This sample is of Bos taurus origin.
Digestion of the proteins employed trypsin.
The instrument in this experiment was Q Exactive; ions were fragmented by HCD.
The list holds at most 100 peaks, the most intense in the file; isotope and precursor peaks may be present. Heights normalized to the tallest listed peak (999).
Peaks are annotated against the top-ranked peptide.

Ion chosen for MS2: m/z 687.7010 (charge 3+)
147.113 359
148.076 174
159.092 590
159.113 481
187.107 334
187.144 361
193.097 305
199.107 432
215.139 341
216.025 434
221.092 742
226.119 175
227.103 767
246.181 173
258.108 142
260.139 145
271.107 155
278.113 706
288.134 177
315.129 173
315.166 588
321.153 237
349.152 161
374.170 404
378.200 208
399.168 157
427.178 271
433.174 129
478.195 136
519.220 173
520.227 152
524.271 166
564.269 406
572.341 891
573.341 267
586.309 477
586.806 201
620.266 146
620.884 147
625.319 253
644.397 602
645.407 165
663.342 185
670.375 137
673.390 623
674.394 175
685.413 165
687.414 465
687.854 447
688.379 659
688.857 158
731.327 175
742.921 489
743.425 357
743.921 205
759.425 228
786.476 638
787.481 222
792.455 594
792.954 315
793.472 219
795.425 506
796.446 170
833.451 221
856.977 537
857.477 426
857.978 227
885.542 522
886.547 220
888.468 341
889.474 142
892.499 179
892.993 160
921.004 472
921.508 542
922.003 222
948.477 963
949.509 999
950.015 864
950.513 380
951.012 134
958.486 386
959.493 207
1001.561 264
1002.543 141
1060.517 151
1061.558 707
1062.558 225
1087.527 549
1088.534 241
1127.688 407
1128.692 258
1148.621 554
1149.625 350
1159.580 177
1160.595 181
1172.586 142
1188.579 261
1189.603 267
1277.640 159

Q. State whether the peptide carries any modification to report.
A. Yes, the following: carbamidomethylation on K11.

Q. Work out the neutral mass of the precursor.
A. The expression (m/z − 1.00728) × 3 evaluates to 2060.081 Da.

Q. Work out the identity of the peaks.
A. 949.509 (y18 2+), 572.341 (y5), 950.015 (y18 2+ 13C), 221.092 (b2), 278.113 (b3), 786.476 (y7), 673.390 (y6), 792.455 (y14 2+), 921.508 (y17 2+ 13C), 856.977 (y15 2+), 885.542 (y8), 742.921 (y13 2+), 921.004 (y17 2+), 857.477 (y15 2+ 13C), 1127.688 (y10), 950.513 (y18 2+ 13C2), 147.113 (y1), 743.425 (y13 2+ 13C), 792.954 (y14 2+ 13C), 193.097 (a2), 573.341 (y5 13C), 1128.692 (y10 13C), 857.978 (y15 2+ 13C2), 787.481 (y7 13C), 922.003 (y17 2+ 13C2), 886.547 (y8 13C), 743.921 (y13 2+ 13C2), 892.499 (y16 2+), 674.394 (y6 13C), 315.129 (GGAE internal), 246.181 (y2), 685.413 (y12 2+), 349.152 (b4), 892.993 (y16 2+ 13C), 620.884 (y11 2+), 258.108 (GAE internal), 478.195 (b5), 951.012 (y18 2+ 13C3)

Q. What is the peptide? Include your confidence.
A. YGGAEVDELGK(cam)VLTPTQVK (probable)

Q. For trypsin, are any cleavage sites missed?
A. None.